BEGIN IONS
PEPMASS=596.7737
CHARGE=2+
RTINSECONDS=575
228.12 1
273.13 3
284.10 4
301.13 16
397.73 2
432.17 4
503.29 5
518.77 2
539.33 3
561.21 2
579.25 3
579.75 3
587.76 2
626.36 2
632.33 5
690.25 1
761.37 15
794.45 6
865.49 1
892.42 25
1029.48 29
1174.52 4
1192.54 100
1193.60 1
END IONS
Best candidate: YHMEEGSALR
Chance of being right: 0.99
Mods: none | Theoretical neutral mass: 1191.5343 Da | Share of listed intensity explained: 86% | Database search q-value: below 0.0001 | Order not shown by the fragments: G6-R10
Peak assignments: 273.13 [a2], 301.13 [b2], 432.17 [b3], 503.29 [y5], 561.21 [b4], 632.33 [y6], 690.25 [b5], 761.37 [y7], 892.42 [y8], 1029.48 [y9], 1192.54 [parent]

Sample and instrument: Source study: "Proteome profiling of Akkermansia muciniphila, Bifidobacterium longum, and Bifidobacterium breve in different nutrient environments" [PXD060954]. organism=Akkermansia muciniphila ATCC BAA-835. The sample: strain: ATCC BAA-835; treatment: monoculture; medium: BHI base medium; material: cell pellet; time: 24 h. Cleavage enzyme: trypsin. The instrument used was timsTOF Pro.